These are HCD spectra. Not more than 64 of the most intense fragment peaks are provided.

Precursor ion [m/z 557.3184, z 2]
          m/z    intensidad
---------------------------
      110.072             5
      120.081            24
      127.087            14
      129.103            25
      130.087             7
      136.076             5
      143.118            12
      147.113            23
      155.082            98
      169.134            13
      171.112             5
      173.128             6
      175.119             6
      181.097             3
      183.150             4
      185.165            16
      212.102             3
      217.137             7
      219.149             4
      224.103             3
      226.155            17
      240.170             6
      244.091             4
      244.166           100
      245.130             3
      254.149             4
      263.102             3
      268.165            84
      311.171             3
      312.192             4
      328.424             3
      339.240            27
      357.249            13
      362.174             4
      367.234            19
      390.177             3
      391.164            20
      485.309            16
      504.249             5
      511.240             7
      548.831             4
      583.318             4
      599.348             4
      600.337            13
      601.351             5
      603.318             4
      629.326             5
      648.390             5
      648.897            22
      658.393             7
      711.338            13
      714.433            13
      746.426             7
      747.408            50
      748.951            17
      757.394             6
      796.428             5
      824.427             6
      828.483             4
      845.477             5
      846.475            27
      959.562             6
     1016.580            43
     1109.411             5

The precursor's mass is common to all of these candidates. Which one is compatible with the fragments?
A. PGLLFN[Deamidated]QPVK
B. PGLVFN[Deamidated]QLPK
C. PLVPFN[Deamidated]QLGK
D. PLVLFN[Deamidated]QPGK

B. The b and y ions that match come to 6 for A, 14 for B, 2 for C and 2 for D.

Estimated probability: 0.98
Fragment annotation: 120.081: imm F; 127.087: a2; 129.103: y1-H2O; 130.087: y1-NH3; 143.118: internal GL-CO; 147.113: y1; 155.082: b2; 171.112: internal GL; 226.155: y2-H2O; 240.170: a3; 244.091: internal N[Deamidated]Q; 244.166: y2; 263.102: internal FN[Deamidated]; 268.165: b3; 339.240: y3-H2O; 357.249: y3; 362.174: internal VFN[Deamidated]; 367.234: b4; 391.164: internal FN[Deamidated]Q; 485.309: y4; 504.249: internal FN[Deamidated]QL; 600.337: y5; 629.326: b6; 747.408: y6; 757.394: b7; 846.475: y7; 959.562: y8; 1016.580: y9